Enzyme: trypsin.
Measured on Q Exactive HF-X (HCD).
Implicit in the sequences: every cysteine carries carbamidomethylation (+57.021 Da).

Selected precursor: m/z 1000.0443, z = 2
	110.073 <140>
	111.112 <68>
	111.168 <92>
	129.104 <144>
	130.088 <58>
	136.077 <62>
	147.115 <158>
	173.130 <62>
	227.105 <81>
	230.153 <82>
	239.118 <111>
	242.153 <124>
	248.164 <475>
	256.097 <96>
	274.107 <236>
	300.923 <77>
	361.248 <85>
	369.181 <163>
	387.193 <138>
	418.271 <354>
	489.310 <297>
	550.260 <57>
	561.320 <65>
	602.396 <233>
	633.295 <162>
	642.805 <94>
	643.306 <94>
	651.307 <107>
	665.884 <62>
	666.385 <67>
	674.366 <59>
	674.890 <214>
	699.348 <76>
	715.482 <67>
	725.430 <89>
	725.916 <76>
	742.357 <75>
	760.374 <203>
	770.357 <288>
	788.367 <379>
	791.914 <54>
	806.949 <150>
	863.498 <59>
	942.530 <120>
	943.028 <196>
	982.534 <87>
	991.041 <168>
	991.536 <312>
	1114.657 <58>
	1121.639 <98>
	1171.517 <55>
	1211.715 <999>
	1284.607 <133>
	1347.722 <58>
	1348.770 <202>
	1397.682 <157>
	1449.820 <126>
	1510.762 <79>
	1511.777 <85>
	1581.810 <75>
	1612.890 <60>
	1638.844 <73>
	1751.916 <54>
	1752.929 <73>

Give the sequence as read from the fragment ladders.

Precursor: m/z 1000.0443; charge: 2+; neutral mass: 1998.074 Da.

y ions, from the C-terminus, starting at water plus a proton (19.018):
y1 147.115: +128.097 = K
y2 248.164: +101.049 = T
y3 361.248: +113.084 = L/I
y4 418.271: +57.023 = G
y5 489.310: +71.039 = A
y6 602.396: +113.086 = L/I
y7 715.482: +113.086 = L/I
y ion 1114.657: +399.175 = a stretch of undetermined residues
y ion 1211.715: +97.058 = P
y ion 1348.770: +137.055 = H
y ion 1449.820: +101.050 = T
y ion 1612.890: +163.070 = Y
Subtract the last y ion from the whole peptide (MH+): 386.19 = a stretch of undetermined residues

b-ion series, N-terminus onward, starting at 1.007 (a proton):
b ion 274.107: +273.100 = perhaps C(+57.02) + L/I, or S + W (order unknown)
b ion 387.193: +113.086 = L/I
b ion 550.260: +163.067 = Y
b ion 651.307: +101.047 = T
b ion 788.367: +137.060 = H
b ion 1171.517: +383.150 = a stretch of undetermined residues
b ion 1284.607: +113.090 = L/I
b ion 1397.682: +113.075 = L/I
b ion 1510.762: +113.080 = L/I
b ion 1581.810: +71.048 = A
b ion 1638.844: +57.034 = G
b ion 1751.916: +113.072 = L/I
Step from the final b ion to the whole peptide (MH+ - H2O): 229.15 = perhaps K + T (order unknown)

Given the precursor mass, the b ion at 1171.517 and the y ion at 1114.657 break bonds that are 286.09 apart: a stretch of undetermined residues

Partial sequence: <273.100>LYTHP<286.09>LLLAGLTK. Any L could be I.

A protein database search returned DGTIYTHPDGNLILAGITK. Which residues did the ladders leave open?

DGT accounts for the 273.100 gap (calc. 273.096).
DGN accounts for the 286.09 gap (calc. 286.091).
Peptide mass: 1998.042 Da (calculated).

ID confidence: very strong, 99%
Peak assignments:
ion	m/z
y1	147.115
y2	248.164
y3	361.248
y4	418.271
y5	489.310
y6	602.396
y7	715.482
y11	1114.657
y12	1211.715
y13	1348.770
y13^2	674.890
y14	1449.820
y15	1612.890
y15^2	806.949
y16^2	863.498
y18^2	942.530
b3	274.107
b4	387.193
b5	550.260
b6	651.307
b7	788.367
b11	1171.517
b12	1284.607
b12^2	642.805
b13	1397.682
b13^2	699.348
b14	1510.762
b15	1581.810
b16	1638.844
b17	1751.916
y1-H2O	129.104
y1-NH3	130.088
y2-H2O	230.153
y13-H2O^2	665.884
y13-NH3^2	666.385
b3-H2O	256.097
b4-H2O	369.181
b6-H2O	633.295
b7-H2O	770.357
a7	760.374
prec-H2O^2	991.041
prec-NH3^2	991.536
int(TH)	239.118
int(LAG)	242.153
imm H	110.073
imm Y	136.077
b12^2 iso1	643.306
y18^2 iso1	943.028
b14 iso1	1511.777
b17 iso1	1752.929